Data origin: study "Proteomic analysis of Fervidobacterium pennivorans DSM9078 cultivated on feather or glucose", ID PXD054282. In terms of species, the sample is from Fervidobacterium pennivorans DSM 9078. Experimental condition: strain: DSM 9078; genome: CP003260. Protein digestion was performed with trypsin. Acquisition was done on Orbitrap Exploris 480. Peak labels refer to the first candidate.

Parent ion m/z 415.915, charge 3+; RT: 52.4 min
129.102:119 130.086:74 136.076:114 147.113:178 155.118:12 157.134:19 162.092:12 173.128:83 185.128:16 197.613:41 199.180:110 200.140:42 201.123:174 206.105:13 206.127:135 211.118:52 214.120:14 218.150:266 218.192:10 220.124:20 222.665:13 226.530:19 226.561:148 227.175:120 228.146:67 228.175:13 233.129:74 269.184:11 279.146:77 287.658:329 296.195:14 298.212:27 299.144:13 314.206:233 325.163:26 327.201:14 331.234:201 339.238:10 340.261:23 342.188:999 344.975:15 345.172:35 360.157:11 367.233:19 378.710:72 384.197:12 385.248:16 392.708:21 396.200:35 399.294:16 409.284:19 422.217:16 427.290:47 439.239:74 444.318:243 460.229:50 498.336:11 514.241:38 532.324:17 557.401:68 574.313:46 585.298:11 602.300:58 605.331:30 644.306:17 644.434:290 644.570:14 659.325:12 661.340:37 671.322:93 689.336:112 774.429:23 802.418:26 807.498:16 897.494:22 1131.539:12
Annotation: 147.113 [y1], 218.150 [y2], 331.234 [y3], 444.318 [y4], 222.665 [y4²⁺], 557.401 [y5], 644.434 [y6], 807.498 [y7], 228.146 [b2], 342.188 [b3], 439.239 [b4], 220.124 [b4²⁺], 602.300 [b5], 689.336 [b6], 345.172 [b6²⁺], 802.418 [b7], 129.102 [y1-H2O], 130.086 [y1-NH3], 200.140 [y2-H2O], 201.123 [y2-NH3], 314.206 [y3-NH3], 427.290 [y4-NH3], 211.118 [b2-NH3], 325.163 [b3-NH3], 422.217 [b4-NH3], 671.322 [b6-H2O], 392.708 [b7-H2O²⁺], 897.494 [b8-H2O], 661.340 [a6], 774.429 [a7], 157.134 [internal LA-CO], 185.128 [internal LA], 199.180 [internal IL-CO], 227.175 [internal IL], 298.212 [internal LLA], 340.261 [internal ILL], 136.076 [Imm-Y]
Best hit: ARNPYSILLAK, 99%
Mods: none
Matched intensity: 73%
Cleavages seen: 9 of 10
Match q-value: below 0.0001
Protein match: Alcohol dehydrogenase, class IV (Ferpe_1767, H9UE77)
Precursor neutral mass: 1244.723 Da
Termini: one end was not made by the enzyme
Residues whose order the peaks leave open: A1-R2